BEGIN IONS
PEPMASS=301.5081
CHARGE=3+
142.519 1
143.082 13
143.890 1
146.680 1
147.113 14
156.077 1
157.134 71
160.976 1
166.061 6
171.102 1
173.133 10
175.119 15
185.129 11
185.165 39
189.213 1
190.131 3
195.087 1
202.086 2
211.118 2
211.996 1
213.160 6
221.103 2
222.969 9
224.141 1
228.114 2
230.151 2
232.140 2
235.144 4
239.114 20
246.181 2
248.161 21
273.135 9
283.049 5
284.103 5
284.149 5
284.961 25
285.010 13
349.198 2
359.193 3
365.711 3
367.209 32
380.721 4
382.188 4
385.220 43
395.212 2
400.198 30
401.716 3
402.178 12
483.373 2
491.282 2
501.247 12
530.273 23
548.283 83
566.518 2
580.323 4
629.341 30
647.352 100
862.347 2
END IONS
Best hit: AAIVYHTK
Assignment confidence: secure
Elemental formula: C42H67N11O11 | Monoisotopic mass: 901.5022 Da | Mass error: +0.4 ppm | Explained intensity: 78% | Cleavages seen: 6 of 7 | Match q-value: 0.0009 | Organism: Mus musculus | Precursor neutral mass: 901.502 Da
Peak identities: 143.082 is b2; 147.113 is y1; 157.134 is int AI-CO; 185.129 is int AI; 185.165 is int IV-CO; 211.118 is int HT-CO; 213.160 is int IV; 221.103 is int HT-H2O; 230.151 is y2-H2O; 239.114 is int HT; 248.161 is y2; 367.209 is y3-H2O; 380.721 is y6++; 385.220 is y3; 400.198 is int VYH; 402.178 is int YHT; 501.247 is int VYHT; 530.273 is y4-H2O; 548.283 is y4; 629.341 is y5-H2O; 647.352 is y5

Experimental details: Organism of origin: Mus musculus. Desthiobiotinylated in vitro transcribed RNA probes on streptavidin beads incubated with differentiated CAD or N2a cell lysate; eluates TCA-precipitated, microwave-assisted trypsin digestion; nanoAcquity UPLC with Q Exactive, HCD; MaxQuant label-free. Conditions of this sample: material: RNA pull-down eluate from differentiated neuronal cell lysate; extract: desthiobiotinylated RNA affinity purification. Cleavage enzyme: trypsin. Instrument | Q Exactive HF. Processing: isotope clusters collapsed and converted to charge 1; other peaks left as measured.